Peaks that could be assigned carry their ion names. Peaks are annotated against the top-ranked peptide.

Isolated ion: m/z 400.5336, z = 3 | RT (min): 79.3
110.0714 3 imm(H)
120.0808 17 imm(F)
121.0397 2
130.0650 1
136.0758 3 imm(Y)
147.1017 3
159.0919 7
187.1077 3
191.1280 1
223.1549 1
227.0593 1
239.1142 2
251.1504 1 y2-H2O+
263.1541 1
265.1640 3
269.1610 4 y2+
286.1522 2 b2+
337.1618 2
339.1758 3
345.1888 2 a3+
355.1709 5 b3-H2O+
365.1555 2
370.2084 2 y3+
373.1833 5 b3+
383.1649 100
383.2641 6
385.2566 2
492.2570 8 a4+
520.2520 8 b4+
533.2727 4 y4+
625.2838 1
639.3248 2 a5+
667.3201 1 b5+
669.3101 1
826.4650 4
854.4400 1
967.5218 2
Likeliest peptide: RESFFYTHL
Probability: 99%
Also possible: -
Monoisotopic mass: 1198.5771 Da; Mass error: +1.6 ppm; Bond coverage: 6 of 8; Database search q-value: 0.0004; Species: Homo sapiens; Observed mass: 1198.579 Da

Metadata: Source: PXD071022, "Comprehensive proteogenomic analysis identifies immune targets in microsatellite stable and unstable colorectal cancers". Material from Homo sapiens was analysed. The sample: material: primary tumor tissue (colon); clinical group: colorectal adenocarcinoma; extract: HLA class I peptides (W6/32 immunoprecipitation). These peptides were analyzed without prior protease digestion. MS/MS acquired on Orbitrap Ascend.